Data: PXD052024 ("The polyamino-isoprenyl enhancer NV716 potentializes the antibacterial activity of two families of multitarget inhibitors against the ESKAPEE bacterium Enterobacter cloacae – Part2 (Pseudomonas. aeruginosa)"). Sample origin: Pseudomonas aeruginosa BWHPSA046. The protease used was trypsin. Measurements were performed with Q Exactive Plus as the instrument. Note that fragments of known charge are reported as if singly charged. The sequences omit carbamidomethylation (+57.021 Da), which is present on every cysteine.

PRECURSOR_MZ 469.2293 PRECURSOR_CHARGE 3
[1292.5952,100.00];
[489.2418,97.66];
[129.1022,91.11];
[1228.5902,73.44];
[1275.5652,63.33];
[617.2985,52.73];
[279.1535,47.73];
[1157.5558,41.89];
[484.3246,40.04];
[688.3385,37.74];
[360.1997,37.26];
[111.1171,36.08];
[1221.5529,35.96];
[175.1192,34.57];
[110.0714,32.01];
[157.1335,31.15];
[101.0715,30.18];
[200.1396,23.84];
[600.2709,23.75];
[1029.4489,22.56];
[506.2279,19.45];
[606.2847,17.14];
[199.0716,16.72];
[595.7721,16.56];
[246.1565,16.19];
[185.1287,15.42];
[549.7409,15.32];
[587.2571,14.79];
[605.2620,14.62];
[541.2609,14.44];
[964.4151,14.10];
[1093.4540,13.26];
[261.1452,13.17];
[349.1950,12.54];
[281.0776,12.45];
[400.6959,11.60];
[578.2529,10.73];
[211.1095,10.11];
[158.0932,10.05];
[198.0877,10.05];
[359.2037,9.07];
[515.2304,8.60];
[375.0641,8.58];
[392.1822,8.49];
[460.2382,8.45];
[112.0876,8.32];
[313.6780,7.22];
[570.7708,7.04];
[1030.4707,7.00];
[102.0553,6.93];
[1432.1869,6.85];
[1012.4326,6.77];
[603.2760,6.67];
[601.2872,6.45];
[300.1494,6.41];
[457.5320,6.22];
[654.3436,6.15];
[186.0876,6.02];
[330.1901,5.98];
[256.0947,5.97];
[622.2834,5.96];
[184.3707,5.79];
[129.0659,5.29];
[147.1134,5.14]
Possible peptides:
#1 IAKEEM[+15.9949]AQENAR - 99%
Modifications: oxidation on M6 | Chemical formula: C56H96N18O22S | Error: -0.5 ppm | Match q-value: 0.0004 | Source protein: Cysteine desulfurase IscS (iscS, Q9HXI8) | Organism: Pseudomonas aeruginosa | Neutral mass: 1404.666 Da
Annotated peaks:
175.1192,y1+
246.1565,y2+
360.1997,y3+
489.2418,y4+
617.2985,y5+
688.3385,y6+
964.4151,y8+
1093.4540,y9+
1221.5529,y10+
1292.5952,y11+
185.1287,b2+
158.0932,y1-NH3+
600.2709,y5-NH3+
300.1494,y5-H2O++
1157.5558,y10-CH4SO+
1228.5902,y11-CH4SO+
1275.5652,y11-NH3+
654.3436,b6-CH4SO+
1029.4489,b9-NH3+
515.2304,b9-NH3++
157.1335,a2+
186.0876,internal NA
200.1396,internal AK
101.0715,Q immonium
102.0553,E immonium
112.0876,R-NH3 immonium